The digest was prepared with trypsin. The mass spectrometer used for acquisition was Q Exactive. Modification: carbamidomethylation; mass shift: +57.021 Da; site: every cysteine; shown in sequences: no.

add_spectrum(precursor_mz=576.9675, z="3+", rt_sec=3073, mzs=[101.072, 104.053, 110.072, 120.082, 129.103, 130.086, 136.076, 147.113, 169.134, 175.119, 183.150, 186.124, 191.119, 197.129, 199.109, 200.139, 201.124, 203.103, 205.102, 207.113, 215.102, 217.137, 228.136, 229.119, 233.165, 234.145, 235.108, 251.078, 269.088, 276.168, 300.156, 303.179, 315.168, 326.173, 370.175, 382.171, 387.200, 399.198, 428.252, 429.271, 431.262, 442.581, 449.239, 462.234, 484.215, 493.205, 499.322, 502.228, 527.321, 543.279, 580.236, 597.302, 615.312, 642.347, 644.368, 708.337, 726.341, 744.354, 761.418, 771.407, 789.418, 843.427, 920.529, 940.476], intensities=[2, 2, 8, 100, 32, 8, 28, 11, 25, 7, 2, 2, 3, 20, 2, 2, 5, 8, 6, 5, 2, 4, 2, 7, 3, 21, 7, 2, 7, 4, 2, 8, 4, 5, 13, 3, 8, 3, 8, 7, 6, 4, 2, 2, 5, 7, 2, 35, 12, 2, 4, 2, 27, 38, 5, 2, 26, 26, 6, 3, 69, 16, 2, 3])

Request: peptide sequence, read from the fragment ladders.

The 3+ precursor at m/z 576.9675 corresponds to a neutral mass of 1727.881 Da.

The y ions, taken from the C-terminus, build up from water plus a proton (19.018):
y1 147.113: +128.095 = K
y2 234.145: +87.032 = S
y3 387.200: +153.055 = H(+15.99)
y4 502.228: +115.028 = D
y5 615.312: +113.084 = L/I
y6 744.354: +129.042 = E
y7 843.427: +99.073 = V
y8 940.476: +97.049 = P
How far from the last y ion to MH+? 788.41 = an unread stretch

b ladder, read from the N-terminal end, beginning with a proton (1.007):
b2 186.124: +185.117 = a gap that may be G + K (this step gives no order)
b3 315.168: +129.044 = E
b4 428.252: +113.084 = L/I
b5 527.321: +99.069 = V
b6 642.347: +115.026 = D
b7 789.418: +147.071 = F

Putting the steps together: <185.117>ELVDFPVELDH(ox)SK. This is not a full sequence. I and L are not distinguished.

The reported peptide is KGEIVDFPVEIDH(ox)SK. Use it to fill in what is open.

185.117 = KG (calculated 185.116)
The whole peptide comes to 1727.873 Da, against 1727.881 measured.

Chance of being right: 0.90
Fragment annotation: {"110.072": "immonium H", "120.082": "immonium F", "129.103": "y(1)-18", "130.086": "y(1)-17", "147.113": "y(1)", "169.134": "PV-28 internal", "186.124": "b(2)", "197.129": "PV internal", "201.124": "VE-28 internal", "215.102": "VD internal", "229.119": "VE internal", "234.145": "y(2)", "269.088": "DH(ox) internal", "300.156": "GEI internal", "315.168": "b(3)", "326.173": "PVE internal", "370.175": "y(3)-17", "382.171": "IDH(ox) internal", "387.200": "y(3)", "428.252": "b(4)", "484.215": "y(4)-18", "499.322": "a(5)", "502.228": "y(4)", "527.321": "b(5)", "597.302": "y(5)-18", "615.312": "y(5)", "642.347": "b(6)", "726.341": "y(6)-18", "744.354": "y(6)", "761.418": "a(7)", "771.407": "b(7)-18", "789.418": "b(7)", "843.427": "y(7)", "940.476": "y(8)"}